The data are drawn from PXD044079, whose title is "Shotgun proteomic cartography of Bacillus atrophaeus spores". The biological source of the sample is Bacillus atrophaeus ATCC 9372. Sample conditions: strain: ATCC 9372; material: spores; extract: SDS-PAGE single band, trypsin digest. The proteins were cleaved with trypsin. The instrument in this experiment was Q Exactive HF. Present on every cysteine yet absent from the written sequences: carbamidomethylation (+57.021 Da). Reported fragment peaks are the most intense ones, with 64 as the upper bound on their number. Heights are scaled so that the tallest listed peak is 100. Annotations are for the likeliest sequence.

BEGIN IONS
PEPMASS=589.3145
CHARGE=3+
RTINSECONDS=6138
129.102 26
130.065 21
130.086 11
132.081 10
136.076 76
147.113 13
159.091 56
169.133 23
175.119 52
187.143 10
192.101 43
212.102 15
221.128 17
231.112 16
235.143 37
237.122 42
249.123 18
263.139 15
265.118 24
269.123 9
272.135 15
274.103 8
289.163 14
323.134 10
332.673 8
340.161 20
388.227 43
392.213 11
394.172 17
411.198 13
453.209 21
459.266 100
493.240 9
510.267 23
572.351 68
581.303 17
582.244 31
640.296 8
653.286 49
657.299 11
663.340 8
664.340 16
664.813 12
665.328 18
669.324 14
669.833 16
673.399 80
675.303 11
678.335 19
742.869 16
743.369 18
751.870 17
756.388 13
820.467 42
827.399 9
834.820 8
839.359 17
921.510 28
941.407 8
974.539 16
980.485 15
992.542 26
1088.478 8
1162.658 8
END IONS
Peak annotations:
175.12,y1
289.16,y2
388.23,y3
459.27,y4
572.35,y5
673.40,y6
820.47,y7
921.51,y8
992.54,y9
1162.66,y11
265.12,b2
675.30,b7
272.14,y2-NH3
974.54,y9-H2O
657.30,b7-H2O
827.40,b9-H2O
237.12,a2
212.10,PN internal
221.13,TF-CO internal
231.11,TF-H2O internal
249.12,TF internal
269.12,PNG internal
340.16,PNGA internal
411.20,PNGAA internal
510.27,PNGAAV internal
136.08,immonium Y
Interpretation: YTPNGAAVATFTLAVNR
Est. probability: 0.99
PTMs: none
Formula: C79H124N22O24
Calculated mass: 1764.9159 Da
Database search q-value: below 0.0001
Source protein: Single-stranded DNA-binding protein (BATR1942_18525, A0ABM5M319)
Neutral mass: 1764.922 Da
Residues the ladder does not order: Y1-T2, P3-A6